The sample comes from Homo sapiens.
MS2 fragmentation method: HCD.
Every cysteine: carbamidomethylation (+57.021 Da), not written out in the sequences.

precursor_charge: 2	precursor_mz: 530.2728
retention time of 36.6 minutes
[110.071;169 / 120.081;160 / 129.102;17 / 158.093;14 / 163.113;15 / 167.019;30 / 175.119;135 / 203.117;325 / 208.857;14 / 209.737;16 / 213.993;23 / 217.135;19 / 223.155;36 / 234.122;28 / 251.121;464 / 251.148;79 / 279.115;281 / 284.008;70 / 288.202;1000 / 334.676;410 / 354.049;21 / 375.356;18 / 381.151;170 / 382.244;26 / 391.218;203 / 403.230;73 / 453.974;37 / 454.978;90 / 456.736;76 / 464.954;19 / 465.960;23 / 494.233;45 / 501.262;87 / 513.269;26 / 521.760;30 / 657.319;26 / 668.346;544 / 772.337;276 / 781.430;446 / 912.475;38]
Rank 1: FMLHQDLR
P(correct): 99%
Lower-ranked matches: none close
Mods: none; Formula: C47H74N14O12S; Error: -2.0 ppm; Taxon: Homo sapiens; Measured neutral mass: 1058.531 Da
Labelled peaks: 110.071 (imm H), 120.081 (imm F), 158.093 (y1-NH3), 175.119 (y1), 223.155 (LH-CO internal), 251.121 (a2), 251.148 (LH internal), 279.115 (b2), 288.202 (y2), 334.676 (y5^2), 381.151 (HQD internal), 391.218 (y6^2), 403.230 (y3), 456.736 (y7^2), 494.233 (LHQD internal), 521.760 (parent-NH3^2), 657.319 (b5), 668.346 (y5), 772.337 (b6), 781.430 (y6), 912.475 (y7)